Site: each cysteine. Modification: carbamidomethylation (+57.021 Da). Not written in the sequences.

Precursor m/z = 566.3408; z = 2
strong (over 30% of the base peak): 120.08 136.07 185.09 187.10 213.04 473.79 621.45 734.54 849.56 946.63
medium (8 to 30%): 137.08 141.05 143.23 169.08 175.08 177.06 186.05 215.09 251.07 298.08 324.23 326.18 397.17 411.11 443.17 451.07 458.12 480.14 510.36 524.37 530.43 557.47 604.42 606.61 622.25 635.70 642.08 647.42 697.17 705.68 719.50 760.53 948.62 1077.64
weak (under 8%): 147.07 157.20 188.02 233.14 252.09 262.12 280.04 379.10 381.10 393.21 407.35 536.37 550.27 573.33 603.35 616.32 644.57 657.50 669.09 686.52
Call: ANPDLPILIR[+10.0083] (99%)
Modified residues: a heavy SILAC label on R10
Molecular formula: C45[13C]6H88N10[15N]4O14
Calculated monoisotopic mass: 1130.6687 Da
Explained intensity: 38%
Bond coverage: 7 of 9
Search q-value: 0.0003
Protein match: NADH dehydrogenase [ubiquinone] 1 alpha subcomplex subunit 2 (NDUFA2, O43678)
Species: Homo sapiens
Precursor neutral mass: 1130.667 Da
Peak assignments: 621.45 (y5) | 734.54 (y6) | 946.63 (y8) | 473.79 (y8^2) | 185.09 (y1) | 849.56 (y7) | 557.47 (precursor-H2O^2) | 169.08 (b2-NH3) | 298.08 (y2) | 604.42 (y5-NH3) | 524.37 (y4) | 603.35 (y5-H2O) | 381.10 (b4-NH3) | 393.21 (y3-H2O)

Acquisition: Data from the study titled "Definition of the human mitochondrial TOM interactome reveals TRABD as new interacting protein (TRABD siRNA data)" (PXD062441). Organism: Homo sapiens. Experimental condition: strain: HEK293 Flp-In T-REx; material: whole cell lysate; medium: SILAC DMEM high glucose with 10% dialyzed FBS; time: 72 h after siRNA transfection; silac mix: TRABD siRNA versus non-targeting siRNA. Proteolysis was carried out with trypsin. The mass spectrometer used was Orbitrap Ascend, with HCD as the fragmentation method. Fragments were measured at unit resolution, so match them within 0.5 m/z.